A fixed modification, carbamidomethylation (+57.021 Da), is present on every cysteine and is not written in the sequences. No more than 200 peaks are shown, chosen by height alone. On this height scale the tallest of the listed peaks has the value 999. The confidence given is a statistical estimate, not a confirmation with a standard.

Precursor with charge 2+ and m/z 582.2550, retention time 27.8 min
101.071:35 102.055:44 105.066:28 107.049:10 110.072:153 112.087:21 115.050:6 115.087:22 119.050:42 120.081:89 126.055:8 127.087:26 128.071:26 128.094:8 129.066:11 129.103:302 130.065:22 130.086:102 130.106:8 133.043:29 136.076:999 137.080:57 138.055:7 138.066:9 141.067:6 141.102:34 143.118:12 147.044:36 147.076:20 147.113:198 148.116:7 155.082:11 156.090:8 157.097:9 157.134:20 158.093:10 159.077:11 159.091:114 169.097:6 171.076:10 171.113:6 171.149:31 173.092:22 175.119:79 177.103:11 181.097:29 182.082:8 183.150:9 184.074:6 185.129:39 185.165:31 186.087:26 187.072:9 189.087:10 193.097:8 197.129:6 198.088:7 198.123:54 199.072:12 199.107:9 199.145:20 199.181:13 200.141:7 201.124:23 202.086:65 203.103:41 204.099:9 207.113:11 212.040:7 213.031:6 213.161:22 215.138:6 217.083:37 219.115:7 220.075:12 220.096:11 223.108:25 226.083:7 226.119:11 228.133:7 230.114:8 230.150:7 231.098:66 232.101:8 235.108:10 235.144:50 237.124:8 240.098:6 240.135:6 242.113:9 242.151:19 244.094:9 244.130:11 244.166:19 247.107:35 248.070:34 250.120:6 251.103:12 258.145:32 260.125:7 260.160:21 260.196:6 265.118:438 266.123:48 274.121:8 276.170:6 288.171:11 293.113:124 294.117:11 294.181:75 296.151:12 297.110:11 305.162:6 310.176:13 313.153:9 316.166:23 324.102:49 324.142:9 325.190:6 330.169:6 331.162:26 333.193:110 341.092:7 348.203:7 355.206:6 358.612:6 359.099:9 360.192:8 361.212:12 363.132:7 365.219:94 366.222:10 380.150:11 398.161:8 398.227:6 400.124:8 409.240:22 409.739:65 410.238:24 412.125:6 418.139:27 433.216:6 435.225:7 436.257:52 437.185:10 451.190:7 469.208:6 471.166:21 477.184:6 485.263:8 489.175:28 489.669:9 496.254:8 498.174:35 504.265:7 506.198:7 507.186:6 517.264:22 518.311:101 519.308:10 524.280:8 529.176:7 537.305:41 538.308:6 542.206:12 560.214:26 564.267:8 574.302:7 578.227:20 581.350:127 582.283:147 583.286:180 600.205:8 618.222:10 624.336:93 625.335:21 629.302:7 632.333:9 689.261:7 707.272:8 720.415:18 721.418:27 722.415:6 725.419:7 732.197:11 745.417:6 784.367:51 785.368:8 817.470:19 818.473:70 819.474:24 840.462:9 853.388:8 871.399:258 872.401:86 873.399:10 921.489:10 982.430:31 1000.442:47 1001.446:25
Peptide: YESCSTAAFK
Estimated confidence: 0.99
Mods: only the fixed ones
Calculated mass: 1162.4965 Da
Error: -0.9 ppm
Share of listed intensity explained: 52%
Protein: Carnitine O-palmitoyltransferase 2, mitochondrial (CPT2, P23786)
Location: 486-495
Order taken from the database: none
Fragment assignments:
mz,ion
102.055,Imm-E
120.081,Imm-F
129.103,y1-H2O
130.086,y1-NH3
130.106,y1-H2O isotope
133.043,Imm-C(cam)
136.076,Imm-Y
137.080,Imm-Y isotope
147.113,y1
148.116,y1 isotope
155.082,int TA-H2O
171.076,int ST-H2O
173.092,int TA
189.087,int ST
199.072,int ES-H2O
217.083,int ES
219.115,int AF
220.075,int SC-CO
226.119,int TAA-H2O
242.113,int STA-H2O
244.130,int TAA
248.070,int SC
260.125,int STA
265.118,a2
266.123,a2 isotope
276.170,y2-H2O
293.113,b2
294.117,b2 isotope
294.181,y2
331.162,int STAA
365.219,y3
366.222,y3 isotope
380.150,b3
436.257,y4
537.305,y5
538.308,y5 isotope
624.336,y6
625.335,y6 isotope
784.367,y7
785.368,y7 isotope
853.388,y8-H2O
871.399,y8
872.401,y8 isotope
873.399,y8 2nd isotope
982.430,y9-H2O
1000.442,y9
1001.446,y9 isotope

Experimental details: Organism(s): Homo sapiens. Experimental condition: material: liver tissue; method: LC-MS/MS, Q Exactive HF. Fragmentation method: HCD.